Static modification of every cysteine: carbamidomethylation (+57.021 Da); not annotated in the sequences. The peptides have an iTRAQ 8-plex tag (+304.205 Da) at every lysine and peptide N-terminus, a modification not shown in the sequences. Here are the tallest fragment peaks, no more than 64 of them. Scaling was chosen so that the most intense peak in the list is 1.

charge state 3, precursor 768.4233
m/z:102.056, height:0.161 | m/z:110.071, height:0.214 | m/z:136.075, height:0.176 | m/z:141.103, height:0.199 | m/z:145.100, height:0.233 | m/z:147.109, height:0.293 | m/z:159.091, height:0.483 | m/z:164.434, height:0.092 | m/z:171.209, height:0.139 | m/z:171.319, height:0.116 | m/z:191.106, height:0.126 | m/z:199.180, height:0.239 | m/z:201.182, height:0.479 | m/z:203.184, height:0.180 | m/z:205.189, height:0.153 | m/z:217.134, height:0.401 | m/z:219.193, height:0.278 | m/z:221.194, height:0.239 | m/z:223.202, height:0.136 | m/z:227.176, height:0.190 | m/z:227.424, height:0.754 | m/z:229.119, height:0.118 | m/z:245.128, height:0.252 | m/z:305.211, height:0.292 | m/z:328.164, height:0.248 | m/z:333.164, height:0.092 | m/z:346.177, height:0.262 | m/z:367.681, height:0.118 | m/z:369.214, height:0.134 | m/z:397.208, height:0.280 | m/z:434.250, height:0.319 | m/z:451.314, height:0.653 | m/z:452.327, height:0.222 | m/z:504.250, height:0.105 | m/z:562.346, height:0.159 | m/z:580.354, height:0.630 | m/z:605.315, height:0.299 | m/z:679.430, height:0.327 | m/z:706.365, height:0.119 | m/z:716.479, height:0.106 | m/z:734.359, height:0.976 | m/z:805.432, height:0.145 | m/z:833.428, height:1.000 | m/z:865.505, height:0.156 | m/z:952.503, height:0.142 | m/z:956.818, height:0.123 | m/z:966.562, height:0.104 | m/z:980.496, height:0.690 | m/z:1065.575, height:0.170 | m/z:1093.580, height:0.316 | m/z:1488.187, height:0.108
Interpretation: EGNEVFLPFTWVEK (confidence 99%)
Modifications: only the fixed ones
Theoretical neutral mass: 2302.2459 Da
Mass error: +0.9 ppm
Share of listed intensity explained: 59%
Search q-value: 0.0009
Order taken from the database: G2-N3, P8-F9
Assignments: 833.428 is b5, 734.359 is b4, 980.496 is b6, 451.314 is y1, 580.354 is y2, 159.091 is immonium W, 217.134 is int PF-CO, 679.430 is y3, 434.250 is b1, 1093.580 is b7, 605.315 is b3, 305.211 is whole tag, 346.177 is int PFT, 245.128 is int PF, 328.164 is int PFT-H2O, 102.056 is immonium E, 562.346 is y2-H2O, 865.505 is y4, 805.432 is a5, 952.503 is a6, 706.365 is a4, 229.119 is int EV, 966.562 is y5

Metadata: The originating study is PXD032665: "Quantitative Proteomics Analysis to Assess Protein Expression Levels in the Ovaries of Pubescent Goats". Organism of origin: Capra hircus. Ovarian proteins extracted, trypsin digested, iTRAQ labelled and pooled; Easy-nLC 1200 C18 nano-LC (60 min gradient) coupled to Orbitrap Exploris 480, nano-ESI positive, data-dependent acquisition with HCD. Recorded for this sample: strain: Anhui white goat; material: ovary; itraq mix: prepubertal and pubertal ovaries. The peptides result from digestion with trypsin.